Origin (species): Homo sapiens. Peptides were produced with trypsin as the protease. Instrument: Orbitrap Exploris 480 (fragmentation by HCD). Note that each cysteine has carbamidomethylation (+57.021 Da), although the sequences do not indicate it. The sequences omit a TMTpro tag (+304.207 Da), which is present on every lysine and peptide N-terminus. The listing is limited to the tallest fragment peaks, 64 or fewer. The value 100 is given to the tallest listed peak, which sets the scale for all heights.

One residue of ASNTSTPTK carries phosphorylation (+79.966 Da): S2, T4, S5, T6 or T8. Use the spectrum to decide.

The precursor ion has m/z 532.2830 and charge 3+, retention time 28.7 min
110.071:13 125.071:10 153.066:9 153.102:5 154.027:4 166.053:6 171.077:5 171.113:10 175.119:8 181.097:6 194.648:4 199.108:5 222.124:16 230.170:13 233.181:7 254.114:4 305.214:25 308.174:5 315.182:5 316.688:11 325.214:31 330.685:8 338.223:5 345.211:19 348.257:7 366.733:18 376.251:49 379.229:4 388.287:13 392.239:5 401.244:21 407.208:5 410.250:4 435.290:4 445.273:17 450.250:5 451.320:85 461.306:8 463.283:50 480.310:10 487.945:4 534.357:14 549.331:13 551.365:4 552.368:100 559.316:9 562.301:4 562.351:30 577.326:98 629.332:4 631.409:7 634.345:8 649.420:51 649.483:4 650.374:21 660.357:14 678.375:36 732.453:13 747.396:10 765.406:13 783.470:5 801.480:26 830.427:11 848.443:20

Looking at b5 at 765.406 and y4 at 830.427, the match is with T6, not with S5. Modification at T6 explains b4 at 678.375, b5 at 765.406 and y4 at 830.427; modification at T4 does not. y3++ at 325.214, y2 at 552.368 and y3 at 649.420: consistent with T6, not with T8. ASNTST[+79.9663]PTK, with T6 as the site.

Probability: 99%
What each peak is: [(171.113, "internal-PT-CO"), (181.097, "internal-PT-H2O"), (199.108, "internal-PT"), (305.214, "tag ion"), (325.214, "y3++"), (348.257, "a1"), (366.733, "y4-H3PO4++"), (376.251, "b1"), (407.208, "y4-NH3++"), (410.250, "y5-H3PO4++"), (435.290, "a2"), (445.273, "b2-H2O"), (451.320, "y1"), (463.283, "b2"), (534.357, "y2-H2O"), (549.331, "a3"), (552.368, "y2"), (559.316, "b3-H2O"), (577.326, "b3"), (631.409, "y3-H2O"), (649.420, "y3"), (650.374, "a4"), (660.357, "b4-H2O"), (678.375, "b4"), (732.453, "y4-H3PO4"), (747.396, "b5-H2O"), (765.406, "b5"), (830.427, "y4"), (848.443, "b6-H3PO4")]